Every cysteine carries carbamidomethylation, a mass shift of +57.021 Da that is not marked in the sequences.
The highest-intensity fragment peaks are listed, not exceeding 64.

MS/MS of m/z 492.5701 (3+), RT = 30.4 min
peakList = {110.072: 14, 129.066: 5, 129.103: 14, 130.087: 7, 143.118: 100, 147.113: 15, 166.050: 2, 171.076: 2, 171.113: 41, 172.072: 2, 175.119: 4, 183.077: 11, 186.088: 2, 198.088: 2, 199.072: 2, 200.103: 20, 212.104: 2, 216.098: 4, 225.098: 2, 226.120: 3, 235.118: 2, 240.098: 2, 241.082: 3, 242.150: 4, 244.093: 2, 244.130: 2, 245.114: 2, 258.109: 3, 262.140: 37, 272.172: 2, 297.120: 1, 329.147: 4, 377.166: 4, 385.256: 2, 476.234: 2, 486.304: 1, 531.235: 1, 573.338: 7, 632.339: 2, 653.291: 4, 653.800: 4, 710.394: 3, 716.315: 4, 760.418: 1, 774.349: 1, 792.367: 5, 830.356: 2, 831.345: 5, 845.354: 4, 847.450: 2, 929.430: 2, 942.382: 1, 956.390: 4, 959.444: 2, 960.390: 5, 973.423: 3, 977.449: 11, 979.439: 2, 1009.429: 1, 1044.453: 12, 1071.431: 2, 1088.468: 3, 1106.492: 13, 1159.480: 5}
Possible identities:
* AVAQEGQCRVDDK (prob. 99%)
Modifications: only the fixed ones | Formula: C58H98N20O23S | Calculated monoisotopic mass: 1474.6834 Da | Error: +3.4 ppm | Explained intensity: 68% | Bond coverage: 10 of 12 | Organism: Homo sapiens | Stretches of unproven order: A1-V2, G6-Q7
Assignments:
mz,ion
129.10,y1-H2O+
130.09,y1-NH3+
143.12,a2+
147.11,y1+
171.11,b2+
186.09,int GQ
200.10,int AQ
240.10,int QE-H2O
242.15,b3+
244.13,y2-H2O+
245.11,y2-NH3+
258.11,int QE
262.14,y2+
329.15,int AQE
377.17,y3+
476.23,y4+
531.24,int CRVD
632.34,y5+
653.29,y11++
792.37,y6+
959.44,y8-H2O+
977.45,y8+
1106.49,y9+

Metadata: The biological material was derived from Homo sapiens. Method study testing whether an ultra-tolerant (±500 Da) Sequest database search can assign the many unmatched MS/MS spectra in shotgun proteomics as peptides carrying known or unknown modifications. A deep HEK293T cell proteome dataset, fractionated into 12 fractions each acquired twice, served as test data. Sample details: strain: HEK293T; material: cells; method: Q Exactive, data-dependent MS/MS. Note that fragmentation was by HCD.